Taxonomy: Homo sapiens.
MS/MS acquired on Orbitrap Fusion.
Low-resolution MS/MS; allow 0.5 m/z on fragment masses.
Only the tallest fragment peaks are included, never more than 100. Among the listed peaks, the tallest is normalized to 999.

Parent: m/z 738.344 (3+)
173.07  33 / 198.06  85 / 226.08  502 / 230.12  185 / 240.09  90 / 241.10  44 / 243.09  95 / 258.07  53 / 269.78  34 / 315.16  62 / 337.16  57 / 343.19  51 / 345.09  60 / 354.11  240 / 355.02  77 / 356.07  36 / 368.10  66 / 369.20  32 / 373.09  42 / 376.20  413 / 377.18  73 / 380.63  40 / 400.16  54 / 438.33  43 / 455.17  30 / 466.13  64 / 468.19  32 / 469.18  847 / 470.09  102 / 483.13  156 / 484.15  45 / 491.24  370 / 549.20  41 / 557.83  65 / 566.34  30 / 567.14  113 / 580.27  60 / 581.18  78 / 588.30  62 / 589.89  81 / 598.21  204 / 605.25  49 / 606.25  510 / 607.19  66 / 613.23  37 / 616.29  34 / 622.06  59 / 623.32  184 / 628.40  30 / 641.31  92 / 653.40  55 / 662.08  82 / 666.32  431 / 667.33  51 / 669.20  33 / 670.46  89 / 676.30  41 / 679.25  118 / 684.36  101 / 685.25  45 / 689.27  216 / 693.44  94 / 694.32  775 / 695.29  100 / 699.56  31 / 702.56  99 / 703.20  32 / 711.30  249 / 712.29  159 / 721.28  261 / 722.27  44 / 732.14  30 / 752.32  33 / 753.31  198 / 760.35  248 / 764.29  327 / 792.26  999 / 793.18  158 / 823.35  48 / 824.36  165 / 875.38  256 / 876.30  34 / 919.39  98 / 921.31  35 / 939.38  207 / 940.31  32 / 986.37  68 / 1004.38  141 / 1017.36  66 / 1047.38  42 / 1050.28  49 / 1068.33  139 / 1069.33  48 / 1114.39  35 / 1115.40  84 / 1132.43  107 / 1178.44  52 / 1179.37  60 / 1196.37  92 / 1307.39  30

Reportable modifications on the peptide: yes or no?
Yes. Modification list: a TMT 6/10/11-plex tag on the N-terminus, phosphorylation on S3, oxidation on M13 and a TMT 6/10/11-plex tag on K16.

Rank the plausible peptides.
[+229.1629]-LGS[+79.9663]PGAPQQEDAM[+15.9949]DDK[+229.1629]
Estimated confidence: 0.99

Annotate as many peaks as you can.
a1 at 315.16, b1 at 343.19, y1 at 376.20, b2 at 400.16, b3-H3PO4 at 469.18, b3-H3PO4 isotope at 470.09, y2 at 491.24, b3-H2O at 549.20, b4-H3PO4 at 566.34, b3 at 567.14, y3-H2O at 588.30, y8-H2O++ at 589.89, y3 at 606.25, y3 isotope at 607.19, b5-H3PO4 at 623.32, b6-H3PO4 at 694.32, y10++ at 711.30, b5 at 721.28, b5 isotope at 722.27, y4 at 753.31, a6 at 764.29, b6 at 792.26, b6 isotope at 793.18, y5 at 824.36, b15++ or b8-H3PO4 at 919.39, y6-H2O at 921.31, y6 at 939.38, y6 isotope at 940.31, b8 at 1017.36, y7 at 1068.33, y7 isotope at 1069.33, y8-H2O at 1178.44, y8 at 1196.37